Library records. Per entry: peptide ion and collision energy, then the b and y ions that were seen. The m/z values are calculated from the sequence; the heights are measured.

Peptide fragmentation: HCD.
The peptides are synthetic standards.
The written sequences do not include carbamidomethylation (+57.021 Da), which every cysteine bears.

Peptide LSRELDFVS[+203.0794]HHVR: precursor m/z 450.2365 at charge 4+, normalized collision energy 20
201.12	8	b2
274.66	9	y4(2+)
300.18	7	b5(2+)
357.69	30	b6(2+)
411.25	17	y3
419.71	6	y5(2+)
469.25	15	y6(2+)
486.27	5	b4
542.78	34	y7(2+)
562.28	100	y12(3+)
599.35	9	b5
600.29	29	y8(2+)
714.38	40	b6
861.45	16	b7
960.51	7	b8

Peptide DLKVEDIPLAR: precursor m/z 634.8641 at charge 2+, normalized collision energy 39
175.12	24	y1
229.12	5	b2
246.16	3	y2
357.21	5	b3
359.24	2	y3
456.29	49	y4
512.29	2	b9(2+)
520.81	8	y9(2+)
569.38	100	y5
585.32	5	b5
684.40	24	y6
700.35	1	b6
813.45	59	y7
912.51	69	y8
1040.61	9	y9

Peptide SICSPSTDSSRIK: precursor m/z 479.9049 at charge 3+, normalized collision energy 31
147.11	10	y1
201.12	23	b2
260.20	2	y2
295.68	4	y5(2+)
361.15	4	b3
403.72	3	y7(2+)
416.30	1	y3
447.24	7	y8(2+)
495.76	100	y9(2+)
503.33	4	y4
539.28	34	y10(2+)
590.36	16	y5
619.30	67	y11(2+)
705.39	13	y6
806.44	14	y7
893.47	17	y8
990.52	45	y9
1077.55	2	y10

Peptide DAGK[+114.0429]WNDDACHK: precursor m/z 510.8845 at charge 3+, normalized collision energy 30
147.11	16	y1
187.07	47	b2
244.09	6	b3
258.12	11	y4(2+)
284.17	15	y2
315.64	11	y5(2+)
336.66	1	b5(2+)
373.15	8	y6(2+)
393.68	1	b6(2+)
430.17	13	y7(2+)
444.20	18	y3
451.19	4	b7(2+)
515.24	26	y4
523.21	28	y8(2+)
630.27	34	y5
644.28	43	y9(2+)
672.79	100	y10(2+)
745.29	33	y6
786.35	2	b6
859.34	30	y7
901.38	2	b7
1045.42	37	y8

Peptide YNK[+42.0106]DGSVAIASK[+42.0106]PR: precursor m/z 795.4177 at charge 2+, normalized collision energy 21
175.12	2	y1
272.17	43	y2
278.11	9	b2
442.28	21	y3
448.22	37	b3
529.31	34	y4
563.25	23	b4
600.35	100	y5
620.27	3	b5
656.86	50	y12(2+)
707.30	9	b6
713.43	41	y6
713.89	13	y13(2+)
784.47	100	y7
806.37	21	b7
877.41	15	b8
883.54	32	y8
970.57	13	y9
990.49	29	b9
1027.59	31	y10
1061.53	14	b10
1142.62	55	y11
1148.56	8	b11
1312.72	14	y12
1318.66	12	b12
1415.72	2	b13